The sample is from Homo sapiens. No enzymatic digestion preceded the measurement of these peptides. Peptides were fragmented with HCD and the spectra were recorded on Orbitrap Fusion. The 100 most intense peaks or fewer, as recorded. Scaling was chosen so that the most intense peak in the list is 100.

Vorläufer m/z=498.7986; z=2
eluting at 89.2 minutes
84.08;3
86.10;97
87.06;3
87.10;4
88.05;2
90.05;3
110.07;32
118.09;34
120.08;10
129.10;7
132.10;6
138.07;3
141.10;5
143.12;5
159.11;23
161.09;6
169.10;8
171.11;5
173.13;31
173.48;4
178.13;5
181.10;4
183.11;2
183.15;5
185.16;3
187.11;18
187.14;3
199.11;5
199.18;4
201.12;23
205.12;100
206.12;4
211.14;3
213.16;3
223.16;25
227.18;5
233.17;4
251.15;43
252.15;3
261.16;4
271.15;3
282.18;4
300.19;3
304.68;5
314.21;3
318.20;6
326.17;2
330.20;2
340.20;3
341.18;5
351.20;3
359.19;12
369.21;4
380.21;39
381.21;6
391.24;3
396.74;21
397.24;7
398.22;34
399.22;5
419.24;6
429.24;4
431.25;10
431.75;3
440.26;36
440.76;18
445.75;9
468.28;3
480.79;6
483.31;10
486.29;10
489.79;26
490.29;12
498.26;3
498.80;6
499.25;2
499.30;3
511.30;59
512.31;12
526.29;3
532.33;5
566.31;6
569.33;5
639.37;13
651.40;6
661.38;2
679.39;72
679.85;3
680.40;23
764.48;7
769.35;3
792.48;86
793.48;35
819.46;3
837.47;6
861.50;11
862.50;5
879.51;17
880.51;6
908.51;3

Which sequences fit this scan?
1) HLFIPALSV (confident)

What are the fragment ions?
86.10 imm(L/I), 87.10 imm(L/I) isotope, 110.07 imm(H), 118.09 y1+, 120.08 imm(F), 141.10 internal-PA-CO, 169.10 internal-PA, 173.13 internal-LS-CO, 183.11 internal-LS-H2O, 183.15 internal-IP-CO, 187.11 y2-H2O+, 201.12 internal-LS, 205.12 y2+, 206.12 y2+ isotope, 211.14 internal-IP, 223.16 a2+, 233.17 internal-LF-CO, 251.15 b2+, 252.15 b2+ isotope, 261.16 internal-LF, 282.18 internal-IPA, 300.19 y3-H2O+, 304.68 b5++, 318.20 y3+, 340.20 b6++, 369.21 internal-PALS, 380.21 b3-H2O+, 381.21 b3-H2O+ isotope, 396.74 b7++, 397.24 b7++ isotope, 398.22 b3+, 399.22 b3+ isotope, 431.25 b8-H2O++, 431.75 b8-H2O++ isotope, 440.26 b8++, 440.76 b8++ isotope, 468.28 y5-H2O+, 483.31 a4+, 486.29 y5+, 489.79 precursor-H2O++, 490.29 precursor-H2O++ isotope, 498.80 precursor++, 499.30 precursor++ isotope, 511.30 b4+, 512.31 b4+ isotope, 651.40 a6+, 661.38 b6-H2O+, 679.39 b6+, 680.40 b6+ isotope, 764.48 a7+, 792.48 b7+, 793.48 b7+ isotope, 861.50 b8-H2O+, 862.50 b8-H2O+ isotope, 879.51 b8+, 880.51 b8+ isotope

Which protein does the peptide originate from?
Insulin-like growth factor 2 mRNA-binding protein 3 (IGF2BP3, O00425), residues 409 to 417.